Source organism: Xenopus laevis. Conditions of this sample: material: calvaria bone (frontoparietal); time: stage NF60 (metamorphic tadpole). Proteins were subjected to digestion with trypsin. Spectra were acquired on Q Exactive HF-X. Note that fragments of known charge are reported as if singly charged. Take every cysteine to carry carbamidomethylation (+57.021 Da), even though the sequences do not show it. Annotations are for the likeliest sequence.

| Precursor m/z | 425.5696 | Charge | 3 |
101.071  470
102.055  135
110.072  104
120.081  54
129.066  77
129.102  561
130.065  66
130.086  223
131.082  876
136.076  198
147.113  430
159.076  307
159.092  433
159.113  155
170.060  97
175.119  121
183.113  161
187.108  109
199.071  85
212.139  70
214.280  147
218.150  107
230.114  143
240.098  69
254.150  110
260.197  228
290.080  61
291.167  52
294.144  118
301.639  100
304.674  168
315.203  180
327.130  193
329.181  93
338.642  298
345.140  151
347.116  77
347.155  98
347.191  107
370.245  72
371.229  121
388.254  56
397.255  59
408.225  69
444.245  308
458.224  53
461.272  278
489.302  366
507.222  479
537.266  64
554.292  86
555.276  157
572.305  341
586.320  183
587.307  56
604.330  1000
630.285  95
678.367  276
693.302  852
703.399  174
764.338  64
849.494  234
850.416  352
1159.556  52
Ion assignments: y1 = 147.113, y2 = 260.197, y3 = 388.254, y4 = 489.302, y5 = 604.330, y6 = 703.399, b3 = 315.203, b4 = 444.245, b5 = 572.305, y1-H2O = 129.102, y1-NH3 = 130.086, y3-H2O = 370.245, y3-NH3 = 371.229, y5-H2O = 586.320, y5-NH3 = 587.307, b5-H2O = 554.292, b5-NH3 = 555.276, DTQ-H2O internal = 327.130, DTQ internal = 345.140, DTQI internal = 458.224, immonium Q = 101.071, immonium E = 102.055
Sequence: KSVEQVDTQIK (confidence 99%)
PTMs: none | Elemental formula: C54H95N15O20 | Monoisotopic mass: 1273.6878 Da | Mass error: -0.6 ppm | Bonds covered: 8 of 10 | Precursor neutral mass: 1273.687 Da | Order not shown by the fragments: K1-V3